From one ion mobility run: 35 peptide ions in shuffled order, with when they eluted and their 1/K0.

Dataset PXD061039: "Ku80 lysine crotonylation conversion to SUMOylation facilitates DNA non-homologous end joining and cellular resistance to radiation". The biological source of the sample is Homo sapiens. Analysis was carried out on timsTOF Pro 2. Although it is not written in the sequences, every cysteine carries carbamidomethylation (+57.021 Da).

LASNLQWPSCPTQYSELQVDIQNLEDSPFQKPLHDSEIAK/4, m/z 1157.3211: 78.0 min, 1/K0 1.178
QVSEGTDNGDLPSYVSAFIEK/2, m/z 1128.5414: 69.1 min, 1/K0 1.244
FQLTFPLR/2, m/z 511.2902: 59.9 min, 1/K0 0.860
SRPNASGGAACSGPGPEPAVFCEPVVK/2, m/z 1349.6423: 34.2 min, 1/K0 1.330
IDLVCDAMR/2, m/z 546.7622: 33.3 min, 1/K0 0.875
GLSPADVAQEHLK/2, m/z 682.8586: 23.7 min, 1/K0 1.018
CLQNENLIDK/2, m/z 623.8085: 16.9 min, 1/K0 0.953
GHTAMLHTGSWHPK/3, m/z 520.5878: 6.4 min, 1/K0 0.811
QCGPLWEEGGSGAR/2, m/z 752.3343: 21.7 min, 1/K0 0.991
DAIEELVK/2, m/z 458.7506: 33.3 min, 1/K0 0.827
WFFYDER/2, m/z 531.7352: 48.2 min, 1/K0 0.891
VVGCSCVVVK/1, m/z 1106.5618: 11.8 min, 1/K0 0.876
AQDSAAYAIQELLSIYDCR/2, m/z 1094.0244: 84.4 min, 1/K0 1.237
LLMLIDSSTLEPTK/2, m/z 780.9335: 62.9 min, 1/K0 1.064
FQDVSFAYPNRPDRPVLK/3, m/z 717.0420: 34.7 min, 1/K0 0.927
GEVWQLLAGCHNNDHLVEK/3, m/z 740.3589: 41.3 min, 1/K0 0.960
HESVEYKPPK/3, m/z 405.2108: 1.7 min, 1/K0 0.765
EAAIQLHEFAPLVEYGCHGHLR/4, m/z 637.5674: 46.6 min, 1/K0 0.905
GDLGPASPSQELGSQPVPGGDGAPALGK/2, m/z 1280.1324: 45.1 min, 1/K0 1.301
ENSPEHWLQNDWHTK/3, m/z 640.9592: 28.4 min, 1/K0 0.883
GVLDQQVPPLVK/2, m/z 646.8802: 44.2 min, 1/K0 0.957
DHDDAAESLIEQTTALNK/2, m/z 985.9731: 47.6 min, 1/K0 1.156
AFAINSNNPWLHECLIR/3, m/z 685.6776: 57.6 min, 1/K0 0.924
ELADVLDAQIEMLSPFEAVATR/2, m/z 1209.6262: 87.7 min, 1/K0 1.341
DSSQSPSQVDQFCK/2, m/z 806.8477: 16.4 min, 1/K0 1.019
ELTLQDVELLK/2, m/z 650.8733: 61.3 min, 1/K0 0.987
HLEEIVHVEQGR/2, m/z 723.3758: 13.2 min, 1/K0 1.067
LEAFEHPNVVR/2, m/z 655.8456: 20.0 min, 1/K0 0.983
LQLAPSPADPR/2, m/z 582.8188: 22.7 min, 1/K0 0.889
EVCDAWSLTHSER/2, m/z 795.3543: 22.8 min, 1/K0 1.123
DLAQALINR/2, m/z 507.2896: 37.3 min, 1/K0 0.852
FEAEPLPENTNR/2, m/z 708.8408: 20.9 min, 1/K0 0.969
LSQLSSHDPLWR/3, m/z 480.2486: 28.9 min, 1/K0 0.766
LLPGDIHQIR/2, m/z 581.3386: 22.9 min, 1/K0 0.954
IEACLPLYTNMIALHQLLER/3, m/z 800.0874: 81.3 min, 1/K0 1.044